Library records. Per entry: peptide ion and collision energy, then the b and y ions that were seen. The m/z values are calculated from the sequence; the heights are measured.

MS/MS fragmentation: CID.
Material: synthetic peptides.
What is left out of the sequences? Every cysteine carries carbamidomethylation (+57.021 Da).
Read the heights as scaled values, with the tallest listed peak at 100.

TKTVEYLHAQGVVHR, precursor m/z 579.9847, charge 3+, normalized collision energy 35
(903.491,2.0%) <y8>
(835.456,1.0%) <b7>
(782.418,5.0%) <b14(2+)>
(766.432,5.0%) <y7>
(754.902,100.0%) <y13(2+)>
(704.378,27.0%) <y12(2+)>
(695.395,4.0%) <y6>
(664.354,2.0%) <b12(2+)>
(654.844,10.0%) <y11(2+)>
(590.323,5.0%) <y10(2+)>
(567.336,9.0%) <y5>
(559.309,10.0%) <b5>
(522.280,3.0%) <b9(2+)>
(510.315,1.0%) <y4>
(508.791,2.0%) <y9(2+)>
(486.761,3.0%) <b8(2+)>
(452.249,3.0%) <y8(2+)>
(430.266,3.0%) <b4>
(411.246,2.0%) <y3>
(383.720,1.0%) <y7(2+)>
(331.198,1.0%) <b3>
(230.150,9.0%) <b2>
(175.119,1.0%) <y1>

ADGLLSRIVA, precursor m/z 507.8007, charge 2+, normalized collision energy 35
(925.547,2.0%) <b9>
(828.530,4.0%) <y8>
(826.478,48.0%) <b8>
(713.394,6.0%) <b7>
(658.425,22.0%) <y6>
(557.293,3.0%) <b6>
(545.341,21.0%) <y5>
(472.282,2.0%) <y9(2+)>
(470.261,14.0%) <b5>
(463.277,100.0%) <b9(2+)>
(458.309,4.0%) <y4>
(414.769,2.0%) <y8(2+)>
(413.743,26.0%) <b8(2+)>
(357.177,9.0%) <b4>
(302.207,1.0%) <y3>
(244.093,2.0%) <b3>
(189.123,9.0%) <y2>

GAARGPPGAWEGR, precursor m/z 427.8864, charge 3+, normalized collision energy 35
(772.374,14.0%) <y7>
(735.390,33.0%) <b9>
(675.321,20.0%) <y6>
(664.353,19.0%) <b8>
(618.299,9.0%) <y5>
(607.331,1.0%) <b7>
(577.297,65.0%) <y11(2+)>
(554.270,7.0%) <b12(2+)>
(547.262,85.0%) <y4>
(541.778,4.0%) <y10(2+)>
(525.759,27.0%) <b11(2+)>
(510.278,10.0%) <b6>
(463.728,7.0%) <y9(2+)>
(461.238,39.0%) <b10(2+)>
(435.217,6.0%) <y8(2+)>
(413.226,10.0%) <b5>
(386.690,35.0%) <y7(2+)>
(368.198,100.0%) <b9(2+)>
(361.183,41.0%) <y3>
(356.204,10.0%) <b4>
(338.164,2.0%) <y6(2+)>
(332.680,15.0%) <b8(2+)>
(309.653,17.0%) <y5(2+)>
(304.169,25.0%) <b7(2+)>
(274.135,40.0%) <y4(2+)>
(255.643,31.0%) <b6(2+)>
(232.140,21.0%) <y2>
(207.116,6.0%) <b5(2+)>
(200.103,1.0%) <b3>
(175.119,2.0%) <y1>
(129.066,3.0%) <b2>

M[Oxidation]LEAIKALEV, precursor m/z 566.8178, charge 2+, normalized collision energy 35
(1015.549,24.0%) <b9>
(886.507,24.0%) <b8>
(872.509,18.0%) <y8>
(773.423,3.0%) <b7>
(743.466,18.0%) <y7>
(702.385,2.0%) <b6>
(672.429,10.0%) <y6>
(574.291,12.0%) <b5>
(559.345,21.0%) <y5>
(508.278,100.0%) <b9(2+)>
(493.300,3.0%) <y9(2+)>
(461.206,11.0%) <b4>
(443.757,1.0%) <b8(2+)>
(436.758,1.0%) <y8(2+)>
(431.250,3.0%) <y4>
(390.169,13.0%) <b3>
(372.237,1.0%) <y7(2+)>
(360.213,1.0%) <y3>
(261.127,12.0%) <b2>
(247.129,5.0%) <y2>

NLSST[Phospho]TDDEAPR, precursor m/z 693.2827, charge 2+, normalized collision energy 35
(1211.446,2.0%) <b11>
(1158.431,52.0%) <y10>
(1114.394,14.0%) <b10>
(1071.399,23.0%) <y9>
(1043.356,9.0%) <b9>
(984.367,9.0%) <y8>
(914.314,5.0%) <b8>
(803.353,2.0%) <y7>
(799.287,4.0%) <b7>
(702.305,7.0%) <y6>
(684.260,100.0%) <b6>
(636.261,31.0%) <y11(2+)>
(587.278,13.0%) <y5>
(583.212,3.0%) <b5>
(579.719,28.0%) <y10(2+)>
(536.203,4.0%) <y9(2+)>
(492.687,3.0%) <y8(2+)>
(472.251,11.0%) <y4>
(402.198,3.0%) <b4>
(343.209,18.0%) <y3>
(315.166,6.0%) <b3>
(272.172,28.0%) <y2>
(228.134,14.0%) <b2>

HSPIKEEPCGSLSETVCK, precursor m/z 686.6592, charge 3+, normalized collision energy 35
(1237.555,6.0%) <y11>
(1140.502,2.0%) <y10>
(980.472,8.0%) <y9>
(960.956,33.0%) <y17(2+)>
(956.432,5.0%) <b17(2+)>
(923.450,4.0%) <y8>
(918.468,38.0%) <b8>
(917.440,100.0%) <y16(2+)>
(876.417,5.0%) <b16(2+)>
(868.913,2.0%) <y15(2+)>
(836.418,4.0%) <y7>
(826.883,1.0%) <b15(2+)>
(821.415,7.0%) <b7>
(812.371,5.0%) <y14(2+)>
(776.359,4.0%) <b14(2+)>
(723.334,11.0%) <y6>
(711.838,1.0%) <b13(2+)>
(668.322,16.0%) <b12(2+)>
(636.302,5.0%) <y5>
(619.281,38.0%) <y11(2+)>
(611.780,3.0%) <b11(2+)>
(570.755,2.0%) <y10(2+)>
(568.264,2.0%) <b10(2+)>
(563.330,5.0%) <b5>
(539.753,4.0%) <b9(2+)>
(507.260,5.0%) <y4>
(462.229,1.0%) <y8(2+)>
(435.235,2.0%) <b4>
(411.211,2.0%) <b7(2+)>
(406.212,2.0%) <y3>
(307.143,6.0%) <y2>
(225.098,10.0%) <b2>

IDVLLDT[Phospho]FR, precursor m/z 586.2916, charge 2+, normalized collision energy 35
(1058.492,5.0%) <y8>
(997.464,6.0%) <b8>
(943.465,28.0%) <y7>
(850.396,5.0%) <b7>
(844.396,52.0%) <y6>
(731.312,100.0%) <y5>
(669.382,12.0%) <b6>
(618.228,82.0%) <y4>
(554.355,65.0%) <b5>
(529.750,13.0%) <y8(2+)>
(503.201,19.0%) <y3>
(472.236,41.0%) <y7(2+)>
(441.271,52.0%) <b4>
(422.702,2.0%) <y6(2+)>
(366.160,1.0%) <y5(2+)>
(328.187,42.0%) <b3>
(322.187,26.0%) <y2>
(229.118,15.0%) <b2>
(175.119,10.0%) <y1>

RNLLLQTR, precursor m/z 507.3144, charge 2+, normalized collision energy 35
(857.520,100.0%) <y7>
(839.510,43.5%) <b7>
(743.477,52.2%) <y6>
(738.462,73.9%) <b6>
(630.393,34.8%) <y5>
(610.404,78.3%) <b5>
(517.309,26.1%) <y4>
(497.319,65.2%) <b4>
(420.259,4.3%) <b7(2+)>
(404.225,13.0%) <y3>
(384.235,17.4%) <b3>
(369.735,13.0%) <b6(2+)>
(276.167,8.7%) <y2>
(271.151,8.7%) <b2>
(259.158,21.7%) <y4(2+)>
(175.119,34.8%) <y1>

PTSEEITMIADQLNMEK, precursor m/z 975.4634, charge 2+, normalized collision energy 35
(1803.814,6.0%) <b16>
(1751.819,5.0%) <y15>
(1674.771,5.0%) <b15>
(1664.787,3.0%) <y14>
(1543.731,6.0%) <b14>
(1535.744,8.0%) <y13>
(1429.688,10.0%) <b13>
(1406.702,18.0%) <y12>
(1316.604,7.0%) <b12>
(1293.618,75.0%) <y11>
(1192.570,40.0%) <y10>
(1188.545,14.0%) <b11>
(1073.518,22.0%) <b10>
(1061.530,64.0%) <y9>
(1002.481,28.0%) <b9>
(948.445,100.0%) <y8>
(889.397,22.0%) <b8>
(877.408,49.0%) <y7>
(876.413,2.0%) <y15(2+)>
(762.381,22.0%) <y6>
(758.357,18.0%) <b7>
(657.309,22.0%) <b6>
(634.323,9.0%) <y5>
(544.225,14.0%) <b5>
(521.239,14.0%) <y4>
(415.182,4.0%) <b4>
(407.196,5.0%) <y3>

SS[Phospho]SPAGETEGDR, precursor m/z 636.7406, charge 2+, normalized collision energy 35
(1098.362,22.0%) <b11>
(983.335,3.0%) <b10>
(931.412,100.0%) <y9>
(926.314,4.0%) <b9>
(834.359,9.0%) <y8>
(797.271,4.0%) <b8>
(763.322,95.0%) <y7>
(706.300,25.0%) <y6>
(696.224,10.0%) <b7>
(593.225,15.0%) <y11(2+)>
(577.258,81.0%) <y5>
(567.181,6.0%) <b6>
(510.160,19.0%) <b5>
(476.210,25.0%) <y4>
(466.209,69.0%) <y9(2+)>
(439.122,2.0%) <b4>
(382.164,1.0%) <y7(2+)>
(347.167,20.0%) <y3>
(342.070,16.0%) <b3>
(290.146,2.0%) <y2>
(255.038,3.0%) <b2>